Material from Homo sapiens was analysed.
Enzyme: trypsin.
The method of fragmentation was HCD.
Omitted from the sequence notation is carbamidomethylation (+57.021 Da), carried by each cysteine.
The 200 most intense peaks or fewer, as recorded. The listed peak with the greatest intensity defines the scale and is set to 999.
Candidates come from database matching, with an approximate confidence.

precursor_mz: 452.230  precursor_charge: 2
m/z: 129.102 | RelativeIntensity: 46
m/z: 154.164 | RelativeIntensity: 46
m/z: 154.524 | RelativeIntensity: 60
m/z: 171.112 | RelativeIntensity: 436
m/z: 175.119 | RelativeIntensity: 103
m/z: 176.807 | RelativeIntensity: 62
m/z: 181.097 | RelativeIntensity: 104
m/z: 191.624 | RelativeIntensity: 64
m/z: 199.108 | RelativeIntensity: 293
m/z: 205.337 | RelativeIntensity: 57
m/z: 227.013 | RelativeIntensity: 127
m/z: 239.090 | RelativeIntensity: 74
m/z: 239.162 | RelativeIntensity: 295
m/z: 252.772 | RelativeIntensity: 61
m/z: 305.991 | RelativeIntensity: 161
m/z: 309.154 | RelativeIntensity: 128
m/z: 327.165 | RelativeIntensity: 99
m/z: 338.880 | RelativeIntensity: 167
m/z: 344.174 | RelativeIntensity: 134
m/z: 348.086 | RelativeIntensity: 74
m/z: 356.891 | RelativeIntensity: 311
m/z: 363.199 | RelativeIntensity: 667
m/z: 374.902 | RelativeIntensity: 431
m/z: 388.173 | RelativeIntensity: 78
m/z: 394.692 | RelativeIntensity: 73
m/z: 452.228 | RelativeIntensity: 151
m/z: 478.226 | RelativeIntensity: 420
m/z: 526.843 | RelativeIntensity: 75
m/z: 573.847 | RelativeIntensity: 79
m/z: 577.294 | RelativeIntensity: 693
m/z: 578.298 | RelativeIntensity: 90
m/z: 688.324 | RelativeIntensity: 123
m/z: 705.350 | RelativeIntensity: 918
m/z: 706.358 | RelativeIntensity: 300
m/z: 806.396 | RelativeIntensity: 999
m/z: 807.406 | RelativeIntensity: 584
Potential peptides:
* PTQVDTSR | very strong
Modified residues: none
Share of listed intensity explained: 73%
Cleavages seen: 6 of 7
Source protein: Leucine-rich repeat neuronal protein 1 (LRRN1, Q6UXK5)
Position in protein: 704-711
Taxon: Homo sapiens
Order not fixed by the main ion series: T6-S7
Fragment matches:
806.40,y7
705.35,y6
577.29,y5
363.20,y3
807.41,y7 iso1
171.11,a2
478.23,y4
706.36,y6 iso1
199.11,b2
452.23,precursor(2+)
344.17,y6-H2O(2+)
309.15,b3-H2O
688.32,y6-NH3
181.10,b2-H2O
175.12,y1
327.17,b3
578.30,y5 iso1